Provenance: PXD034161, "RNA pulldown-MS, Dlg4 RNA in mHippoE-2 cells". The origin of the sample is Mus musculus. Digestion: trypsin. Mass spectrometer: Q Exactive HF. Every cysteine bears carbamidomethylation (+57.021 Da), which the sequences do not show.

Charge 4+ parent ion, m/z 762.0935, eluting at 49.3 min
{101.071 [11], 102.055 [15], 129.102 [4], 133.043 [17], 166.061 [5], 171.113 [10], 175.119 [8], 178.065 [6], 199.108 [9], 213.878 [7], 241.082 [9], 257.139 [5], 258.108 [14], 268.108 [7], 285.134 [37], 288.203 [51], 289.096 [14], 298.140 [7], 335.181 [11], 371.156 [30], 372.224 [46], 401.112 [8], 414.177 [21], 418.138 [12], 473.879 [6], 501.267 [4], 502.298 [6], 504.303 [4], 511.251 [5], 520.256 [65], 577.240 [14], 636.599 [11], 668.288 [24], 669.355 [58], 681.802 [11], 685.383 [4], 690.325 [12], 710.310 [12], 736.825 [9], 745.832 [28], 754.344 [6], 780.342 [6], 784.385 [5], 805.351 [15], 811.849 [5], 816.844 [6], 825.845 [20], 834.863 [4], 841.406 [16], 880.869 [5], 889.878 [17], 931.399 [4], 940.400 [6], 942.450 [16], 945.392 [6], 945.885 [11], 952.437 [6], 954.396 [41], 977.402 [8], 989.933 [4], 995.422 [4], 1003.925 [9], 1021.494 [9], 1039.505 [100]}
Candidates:
1. FHEYLDGDKQEGACQEVPTGDPAEPGAK (99%)
Mass error: -0.3 ppm
Explained intensity: 81%
Bonds covered: 19 of 27
From protein: tRNA-dihydrouridine(47) synthase [NAD(P)(+)]-like (Dus3l, Q91XI1)
Species: Mus musculus
Precursor neutral mass: 3044.345 Da
Residues whose order the peaks leave open: F1-H2, G7-D8, K9-E11, P22-A23, P25-K28
Annotation:
  1039.51 y11
  520.26 y11^2
  669.36 y7
  372.22 y4
  954.40 b16^2
  285.13 b2
  371.16 internal PTGD
  745.83 b13^2
  414.18 b3
  825.85 b14^2
  889.88 b15^2
  133.04 Imm-C(cam)
  841.41 y9
  942.45 y10
  805.35 b6
  102.06 Imm-E
  577.24 b4
  289.10 internal CQ
  258.11 internal QE
  690.33 b5
  710.31 b12^2
  418.14 internal CQE
  335.18 y7^2
  101.07 Imm-Q
  636.60 b16^3
  945.89 b16-NH3^2
  681.80 b11^2
  171.11 internal PT-CO
  1003.93 b17^2
  199.11 internal PT
  736.83 b13-H2O^2
  1021.49 y11-H2O
  977.40 b8
  298.14 internal PAE
  945.39 b16-H2O^2
  473.88 b12^3
  816.84 b14-H2O^2
  784.39 y8
  880.87 b15-H2O^2
  511.25 y11-H2O^2
  257.14 a2
  995.42 b17-NH3^2
  501.27 y5
  129.10 y1-H2O